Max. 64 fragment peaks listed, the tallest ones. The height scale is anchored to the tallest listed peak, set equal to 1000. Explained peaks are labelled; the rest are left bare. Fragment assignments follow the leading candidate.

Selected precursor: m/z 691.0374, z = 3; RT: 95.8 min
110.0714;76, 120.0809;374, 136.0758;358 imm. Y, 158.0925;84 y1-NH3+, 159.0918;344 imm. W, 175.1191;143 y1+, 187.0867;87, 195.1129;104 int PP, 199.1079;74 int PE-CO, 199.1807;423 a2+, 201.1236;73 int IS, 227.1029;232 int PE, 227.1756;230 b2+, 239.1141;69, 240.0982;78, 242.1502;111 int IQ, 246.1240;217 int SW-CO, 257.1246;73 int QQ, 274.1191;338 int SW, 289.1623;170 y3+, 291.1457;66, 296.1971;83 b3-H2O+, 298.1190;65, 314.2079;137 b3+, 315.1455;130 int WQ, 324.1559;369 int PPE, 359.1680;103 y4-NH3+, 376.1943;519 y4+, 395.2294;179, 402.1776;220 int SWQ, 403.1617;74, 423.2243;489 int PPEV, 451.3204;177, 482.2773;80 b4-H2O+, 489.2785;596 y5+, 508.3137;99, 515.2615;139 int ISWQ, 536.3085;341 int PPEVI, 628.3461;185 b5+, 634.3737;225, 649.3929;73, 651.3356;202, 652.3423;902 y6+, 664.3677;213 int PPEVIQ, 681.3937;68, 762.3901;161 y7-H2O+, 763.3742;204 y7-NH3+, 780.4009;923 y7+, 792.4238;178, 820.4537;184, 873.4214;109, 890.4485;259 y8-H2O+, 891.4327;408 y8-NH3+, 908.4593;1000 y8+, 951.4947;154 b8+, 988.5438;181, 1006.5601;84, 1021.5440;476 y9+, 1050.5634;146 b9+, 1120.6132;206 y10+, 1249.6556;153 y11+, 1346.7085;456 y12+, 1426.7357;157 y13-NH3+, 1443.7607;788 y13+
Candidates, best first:
  IISWQPPEVIQQYLSGGR: confident, 99%
Modifications: none; Formula: C95H147N25O27; Calculated mass: 2070.0898 Da; Precursor error: +0.3 ppm; Source protein: SEC14-like protein 2 (Sec14l2, Q99MS0); Protein positions: 71-88; Precursor neutral mass: 2070.090 Da; Residues the ladder does not order: W4-Q5

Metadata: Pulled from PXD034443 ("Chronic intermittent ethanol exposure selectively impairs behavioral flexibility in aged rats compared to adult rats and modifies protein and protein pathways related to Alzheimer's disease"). Sample: Rattus norvegicus. Experimental condition: material: hippocampus; time: young adult (8 weeks old at start); tmt mix: ethanol gavage and water gavage rats; fraction: 13. The protease used was trypsin. Tandem mass spectra were obtained on Q Exactive HF.